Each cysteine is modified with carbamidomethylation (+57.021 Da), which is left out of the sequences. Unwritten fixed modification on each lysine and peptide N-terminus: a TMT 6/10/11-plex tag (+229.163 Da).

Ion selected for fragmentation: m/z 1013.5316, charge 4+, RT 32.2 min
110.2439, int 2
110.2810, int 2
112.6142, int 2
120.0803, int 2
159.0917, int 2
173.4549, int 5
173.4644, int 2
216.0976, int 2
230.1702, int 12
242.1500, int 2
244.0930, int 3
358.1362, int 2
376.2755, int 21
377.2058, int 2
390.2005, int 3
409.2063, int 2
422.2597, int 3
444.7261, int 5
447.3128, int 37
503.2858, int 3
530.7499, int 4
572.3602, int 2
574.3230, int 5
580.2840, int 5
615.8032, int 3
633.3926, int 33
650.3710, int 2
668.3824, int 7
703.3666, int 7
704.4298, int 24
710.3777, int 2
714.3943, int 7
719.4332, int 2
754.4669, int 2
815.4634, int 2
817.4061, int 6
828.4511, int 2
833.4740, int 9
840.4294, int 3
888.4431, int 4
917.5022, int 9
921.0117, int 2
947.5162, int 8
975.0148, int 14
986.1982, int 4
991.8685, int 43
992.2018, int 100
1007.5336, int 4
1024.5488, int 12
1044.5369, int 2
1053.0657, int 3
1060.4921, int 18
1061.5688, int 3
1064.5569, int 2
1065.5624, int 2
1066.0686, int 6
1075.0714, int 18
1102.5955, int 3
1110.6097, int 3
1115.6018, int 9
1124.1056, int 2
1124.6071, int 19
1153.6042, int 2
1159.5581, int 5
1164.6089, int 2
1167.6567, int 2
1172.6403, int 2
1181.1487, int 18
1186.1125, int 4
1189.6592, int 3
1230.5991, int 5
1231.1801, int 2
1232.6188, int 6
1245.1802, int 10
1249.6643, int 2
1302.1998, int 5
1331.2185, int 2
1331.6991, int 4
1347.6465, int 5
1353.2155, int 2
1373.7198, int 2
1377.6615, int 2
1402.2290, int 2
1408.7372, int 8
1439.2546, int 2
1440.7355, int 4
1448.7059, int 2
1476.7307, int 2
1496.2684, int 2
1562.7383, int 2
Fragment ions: 120.08 imm(F); 159.09 imm(W); 216.10 int(NT); 230.17 cleaved tag; 242.15 int(LQ); 244.09 int(EN); 358.14 int(NNE); 376.28 y1; 390.20 b1; 447.31 y2; 503.29 b2; 572.36 int(VKD); 574.32 b3; 633.39 y3; 703.37 b4; 704.43 y4; 719.43 int(FVKD); 815.46 y5-H2O; 817.41 b5; 833.47 y5; 888.44 b6; 917.50 b13 2+; 947.52 y6; 975.01 b14 2+; 1024.55 b15 2+; 1044.54 y7-NH3; 1060.49 b8; 1061.57 y7; 1066.07 b16-H2O 2+; 1075.07 b16 2+; 1115.60 b17-H2O 2+; 1124.61 b17 2+; 1159.56 b9; 1172.64 b18-NH3 2+; 1181.15 b18 2+; 1230.60 b10; 1232.62 y9; 1245.18 b19 2+; 1302.20 b20 2+; 1347.65 y10; 1377.66 b11; 1448.71 y11; 1476.73 b12; 1562.74 y12
Putative peptide: CLAENAGDVAFVKDVTVLQNTDGNNNEAWAK
Certainty: fairly confident
Modified residues: only the fixed ones | Intensity explained: 57% | Bond coverage: 28 of 30 | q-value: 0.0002 | Source protein: Lactotransferrin (LTF, P02788) | Protein positions: 553-583 | Neutral mass: 4050.097 Da | Order not fixed by the main ion series: G7-D8, G23-N24

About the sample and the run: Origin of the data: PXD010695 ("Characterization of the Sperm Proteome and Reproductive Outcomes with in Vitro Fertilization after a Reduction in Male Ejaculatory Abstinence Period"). The sample material stems from Homo sapiens. The sample: material: sperm from semen; clinical group: normal. The sample was digested using trypsin. MS2 spectra: HCD, acquired on Orbitrap Fusion.